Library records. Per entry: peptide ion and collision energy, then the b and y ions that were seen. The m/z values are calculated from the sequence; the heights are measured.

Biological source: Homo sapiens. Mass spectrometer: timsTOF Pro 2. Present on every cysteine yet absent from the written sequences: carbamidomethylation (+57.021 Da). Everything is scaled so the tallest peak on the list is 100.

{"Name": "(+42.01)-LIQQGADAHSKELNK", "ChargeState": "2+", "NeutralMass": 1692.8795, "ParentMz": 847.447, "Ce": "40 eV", "mz": [261.1557,374.2398,503.2824,839.4258,1191.6117,1297.6495,1320.6543,1425.7081,1433.7383], "I": [100,55,86,61,45,64,95,48,25], "label": ["y2+","y3+","y4+","b8+","b11+","y12+","b12+","y13+","b13+"]}

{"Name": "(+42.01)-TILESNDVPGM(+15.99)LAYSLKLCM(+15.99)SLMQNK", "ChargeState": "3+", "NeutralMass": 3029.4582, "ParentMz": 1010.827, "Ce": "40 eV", "mz": [720.3709,816.4013,867.4063,1010.4904,1256.1127], "I": [57,100,12,89,48], "label": ["y6+","y13++","y7+","y17++","b22++"]}

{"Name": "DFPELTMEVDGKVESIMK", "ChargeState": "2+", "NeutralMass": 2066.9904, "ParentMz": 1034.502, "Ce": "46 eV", "mz": [478.2694,489.1980,602.2820,703.3297,834.3702,891.4968,1590.7356], "I": [78,100,74,44,20,42,62], "label": ["y4+","b4+","b5+","b6+","b7+","y8+","b14+"]}

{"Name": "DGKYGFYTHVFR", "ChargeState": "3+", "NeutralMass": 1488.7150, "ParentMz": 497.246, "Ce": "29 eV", "mz": [322.1874,411.7165,558.3147,595.2931,659.3624,822.4257,1026.5156], "I": [88,100,38,90,72,46,32], "label": ["y2+","y6++","y4+","y9++","y5+","y6+","y8+"]}

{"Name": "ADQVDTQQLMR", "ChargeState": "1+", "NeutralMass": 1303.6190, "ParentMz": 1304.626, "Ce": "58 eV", "mz": [306.1594,529.2253,547.3021,630.2729,776.4083,999.4742,1118.5623], "I": [100,20,41,85,16,80,66], "label": ["y2+","b5+","y4+","b6+","y6+","b9+","y9+"]}